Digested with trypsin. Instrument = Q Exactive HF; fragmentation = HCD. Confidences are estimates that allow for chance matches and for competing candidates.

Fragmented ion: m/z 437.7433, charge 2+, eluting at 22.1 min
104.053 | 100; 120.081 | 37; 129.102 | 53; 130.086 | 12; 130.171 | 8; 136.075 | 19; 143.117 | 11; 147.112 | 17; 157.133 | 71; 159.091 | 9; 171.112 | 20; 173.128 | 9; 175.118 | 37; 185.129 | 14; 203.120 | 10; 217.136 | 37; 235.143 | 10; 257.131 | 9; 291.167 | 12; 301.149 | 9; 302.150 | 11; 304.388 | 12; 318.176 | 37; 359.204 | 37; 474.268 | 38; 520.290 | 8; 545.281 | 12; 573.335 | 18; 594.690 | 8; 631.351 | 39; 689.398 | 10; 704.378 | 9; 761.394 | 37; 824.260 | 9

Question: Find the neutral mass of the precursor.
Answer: 873.472 Da, found by subtracting 1.00728 from the m/z and multiplying the difference by 2.

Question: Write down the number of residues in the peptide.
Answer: The peptide has 9 residues.

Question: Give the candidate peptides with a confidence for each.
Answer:
1. LGMVGVNGK, probability 0.99

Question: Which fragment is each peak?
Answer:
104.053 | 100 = Imm-M; 120.081 | 37 = ?; 129.102 | 53 = y1-H2O; 130.086 | 12 = y1-NH3; 130.171 | 8 = ?; 136.075 | 19 = ?; 143.117 | 11 = a2; 147.112 | 17 = y1; 157.133 | 71 = ?; 159.091 | 9 = ?; 171.112 | 20 = b2; 173.128 | 9 = ?; 175.118 | 37 = ?; 185.129 | 14 = ?; 203.120 | 10 = ?; 217.136 | 37 = ?; 235.143 | 10 = ?; 257.131 | 9 = ?; 291.167 | 12 = ?; 301.149 | 9 = y3-NH3; 302.150 | 11 = b3; 304.388 | 12 = ?; 318.176 | 37 = y3; 359.204 | 37 = ?; 474.268 | 38 = y5; 520.290 | 8 = ?; 545.281 | 12 = ?; 573.335 | 18 = y6; 594.690 | 8 = ?; 631.351 | 39 = ?; 689.398 | 10 = ?; 704.378 | 9 = y7; 761.394 | 37 = y8; 824.260 | 9 = ?

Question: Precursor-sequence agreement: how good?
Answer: Calculated m/z: 437.7444; error: -2.5 ppm.

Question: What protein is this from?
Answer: Small ribosomal subunit protein uS15 N-terminal domain-containing protein (PCOR1329_LOCUS13444, A0ABN9QN87, Prorocentrum cordatum), residues 1574 to 1582.

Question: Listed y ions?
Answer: y1, y3, y5, y6, y7 and y8.